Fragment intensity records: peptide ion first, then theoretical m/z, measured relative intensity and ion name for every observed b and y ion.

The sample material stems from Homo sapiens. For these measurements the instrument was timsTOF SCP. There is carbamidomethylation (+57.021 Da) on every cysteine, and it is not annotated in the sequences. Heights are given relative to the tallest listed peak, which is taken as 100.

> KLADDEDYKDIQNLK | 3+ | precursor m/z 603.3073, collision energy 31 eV
260.1969 36.3 y2
374.2398 60.7 y3
428.2504 33.3 b4
429.7558 80.8 y7^2
502.2984 32.6 y4
511.2875 65.2 y8^2
539.7562 69.6 b9^2
543.2773 34.8 b5
568.8010 75.5 y9^2
597.2697 77.1 b10^2
615.3824 40.7 y5
672.3199 40.0 b6
690.8357 54.8 y11^2
717.8410 71.9 b12^2
730.4094 100.0 y6
783.8677 33.3 y13^2
787.3469 34.8 b7
840.4098 25.9 y14^2
858.5043 15.6 y7

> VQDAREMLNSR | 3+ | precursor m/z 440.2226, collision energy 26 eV
262.1510 19.8 y2
376.1939 16.5 y3
488.7533 100.0 y8^2
489.2780 18.3 y4
546.2667 79.0 y9^2
610.2960 61.0 y10^2
620.3185 16.8 y5
749.3610 17.1 y6

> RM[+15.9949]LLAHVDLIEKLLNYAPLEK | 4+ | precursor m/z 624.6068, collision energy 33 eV
276.1554 15.5 y2
369.7076 26.8 b6^2
417.2278 37.6 b3
419.2418 52.1 b7^2
476.7553 100.0 b8^2
486.2922 75.2 y4
530.3119 31.4 b4
533.2973 39.2 b9^2
557.3293 30.4 y5
589.8394 30.4 b10^2
601.3490 29.4 b5
654.3607 54.1 b11^2
715.9163 39.2 y12^2
720.3926 32.5 y6
738.4080 23.7 b6
774.9501 29.9 b13^2
829.9718 33.5 y14^2
831.4922 29.9 b14^2
834.4356 28.9 y7
888.5137 10.8 b15^2
947.5197 16.5 y8
952.5033 12.4 b8

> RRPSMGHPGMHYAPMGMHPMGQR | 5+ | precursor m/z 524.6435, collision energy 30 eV
294.6497 26.0 y5^2
313.2095 15.1 b2
343.1818 22.7 b6^2
360.1990 21.3 y3
363.1792 21.3 y6^2
411.7112 42.0 b7^2
428.6995 19.6 y7^2
457.2102 28.3 y8^2
460.2376 21.9 b8^2
488.7483 31.6 b9^2
491.2395 56.3 y4
522.7304 28.0 y9^2
554.2686 35.3 b10^2
571.2568 18.5 y10^2
588.2922 100.0 y5
606.7754 23.3 y11^2
622.7980 28.6 b11^2
685.3563 6.4 b6
704.3297 12.6 b12^2
725.3511 16.2 y6
739.8483 17.9 b13^2
822.4152 14.6 b7
853.8949 8.4 b15^2
856.3917 18.8 y7
882.4056 15.1 b16^2
913.4131 14.3 y8
1044.4536 10.4 y9
1141.5063 2.5 y10

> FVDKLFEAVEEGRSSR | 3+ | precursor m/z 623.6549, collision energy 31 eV
247.1441 29.2 b2
281.6564 29.7 y5^2
349.1830 26.0 y3
362.1711 35.1 b3
490.2660 47.6 b4
495.7518 37.3 y9^2
560.2731 20.0 y10^2
603.3501 27.6 b5
633.8073 100.0 y11^2
654.3295 4.9 b11^2
690.3493 93.0 y12^2
691.3482 44.3 y6
750.4185 5.9 b6
754.3968 30.3 y13^2
811.9103 50.8 y14^2
820.3907 29.2 y7
861.4445 27.0 y15^2

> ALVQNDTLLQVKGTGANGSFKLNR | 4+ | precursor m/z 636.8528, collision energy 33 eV
265.6741 54.2 y4^2
284.1969 40.0 b3
289.1619 12.9 y2
382.7243 50.3 y6^2
402.2459 41.3 y3
468.2565 48.4 y8^2
503.7751 68.4 y9^2
526.2984 58.1 b5
530.3409 31.0 y4
532.2858 74.2 y10^2
582.8096 100.0 y11^2
611.3204 37.4 y12^2
675.3679 35.5 y13^2
677.4093 24.5 y5
724.9020 47.1 y14^2
764.4413 36.8 y6
788.9313 45.8 y15^2
805.4490 40.0 b16^2
821.4628 31.0 y7
845.4734 38.7 y16^2
902.0154 23.2 y17^2
935.5057 11.6 y8
968.5411 14.2 b9
1063.5643 25.2 y10
1195.6681 14.8 b11
1221.6334 25.8 y12